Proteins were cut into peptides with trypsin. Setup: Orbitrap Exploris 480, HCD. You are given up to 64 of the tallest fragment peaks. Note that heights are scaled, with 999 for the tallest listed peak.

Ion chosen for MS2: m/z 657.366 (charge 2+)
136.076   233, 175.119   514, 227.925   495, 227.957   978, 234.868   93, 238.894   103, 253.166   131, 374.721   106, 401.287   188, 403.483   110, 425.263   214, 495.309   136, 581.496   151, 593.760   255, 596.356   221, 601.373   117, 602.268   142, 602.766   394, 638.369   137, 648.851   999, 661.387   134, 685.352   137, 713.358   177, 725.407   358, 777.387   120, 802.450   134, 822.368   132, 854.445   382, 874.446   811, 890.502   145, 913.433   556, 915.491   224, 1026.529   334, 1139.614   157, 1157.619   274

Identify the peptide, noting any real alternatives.
RLEANEAELLR (confidence 98%)

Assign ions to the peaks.
y1 175.12 | b2-NH3 253.17 | y3 401.29 | y5 601.37 | precursor-NH3++ 648.85 | b6 713.36 | b8 913.43 | y8 915.49 | b9 1026.53 | b10 1139.61 | y10 1157.62
Another precursor seems to contribute: LRPQTYDLQESNVHLR (3+, m/z 657.01): y3 425.26 | b5 596.36 | y6 725.41 | y7 854.45 | b7 874.45